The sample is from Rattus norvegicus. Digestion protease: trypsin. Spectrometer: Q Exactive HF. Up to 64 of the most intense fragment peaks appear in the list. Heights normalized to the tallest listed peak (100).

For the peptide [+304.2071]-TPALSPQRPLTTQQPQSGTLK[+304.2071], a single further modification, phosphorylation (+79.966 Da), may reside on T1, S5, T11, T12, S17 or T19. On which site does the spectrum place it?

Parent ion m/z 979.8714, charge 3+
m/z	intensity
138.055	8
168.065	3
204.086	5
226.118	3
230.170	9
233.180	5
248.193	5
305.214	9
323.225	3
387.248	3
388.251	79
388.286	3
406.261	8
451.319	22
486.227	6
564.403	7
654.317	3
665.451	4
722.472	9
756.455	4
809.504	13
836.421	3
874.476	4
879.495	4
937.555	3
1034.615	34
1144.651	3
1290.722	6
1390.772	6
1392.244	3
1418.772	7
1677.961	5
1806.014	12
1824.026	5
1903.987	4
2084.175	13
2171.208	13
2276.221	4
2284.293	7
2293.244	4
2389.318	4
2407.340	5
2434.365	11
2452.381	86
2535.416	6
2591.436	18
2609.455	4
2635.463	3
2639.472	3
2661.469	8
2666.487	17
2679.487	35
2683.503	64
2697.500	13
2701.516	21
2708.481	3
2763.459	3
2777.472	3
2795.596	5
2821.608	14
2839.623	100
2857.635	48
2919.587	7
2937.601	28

The site turns out to be T1: [+304.2071]-T[+79.9663]PALSPQRPLTTQQPQSGTLK[+304.2071]. ion(s): y(17) at 2171.208, y(18) at 2284.293 and y(20) at 2452.381 | fits: T1 | does not fit: S5. Take y(16) at 2084.175, y(17) at 2171.208 and y(20) at 2452.381: this evidence fits T1 and not T11. The site that agrees with y(16) at 2084.175, y(17) at 2171.208 and y(20) at 2452.381 is T1 and not T12.

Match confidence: 99%
Assigned peaks: cleaved tag 305.21; y(1) 451.32; b(1) 486.23; y(2) 564.40; b(3) 654.32; y(3) 665.45; y(4) 722.47; b(5)-H3PO4 756.46; y(5) 809.50; b(5)-H2O 836.42; y(6) 937.56; y(7) 1034.62; y(9) 1290.72; b(13)-H3PO4 1677.96; b(14)-H3PO4 1806.01; b(14) 1903.99; y(16) 2084.18; y(17) 2171.21; b(19)-H3PO4 2276.22; y(18) 2284.29; b(20)-H3PO4 2389.32; y(20)-H2O 2434.37; y(20) 2452.38; precursor 2937.60